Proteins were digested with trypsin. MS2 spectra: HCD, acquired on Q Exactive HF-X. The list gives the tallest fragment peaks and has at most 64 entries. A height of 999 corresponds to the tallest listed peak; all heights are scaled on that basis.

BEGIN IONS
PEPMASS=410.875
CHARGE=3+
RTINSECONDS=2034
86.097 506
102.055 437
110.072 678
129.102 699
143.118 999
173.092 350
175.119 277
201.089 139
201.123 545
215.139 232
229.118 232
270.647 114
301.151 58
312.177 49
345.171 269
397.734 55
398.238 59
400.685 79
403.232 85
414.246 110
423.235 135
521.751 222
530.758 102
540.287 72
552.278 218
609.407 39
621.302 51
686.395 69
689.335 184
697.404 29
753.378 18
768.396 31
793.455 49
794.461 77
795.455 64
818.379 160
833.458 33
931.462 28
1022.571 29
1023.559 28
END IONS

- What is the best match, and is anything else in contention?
  1. AVELEHETFR [99%]

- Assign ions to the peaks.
  L/I immonium	86.10
E immonium	102.06
H immonium	110.07
a2	143.12
y1	175.12
VE-28 internal	201.12
VE internal	229.12
y5^2	345.17
y6-18^2	400.69
y3	423.24
y8-18^2	521.75
y8^2	530.76
y4	552.28
y5	689.34
y6	818.38
y7	931.46

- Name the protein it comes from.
  ATP-dependent DNA helicase Q5 (Recql5, Q8VID5), residues 581 to 590.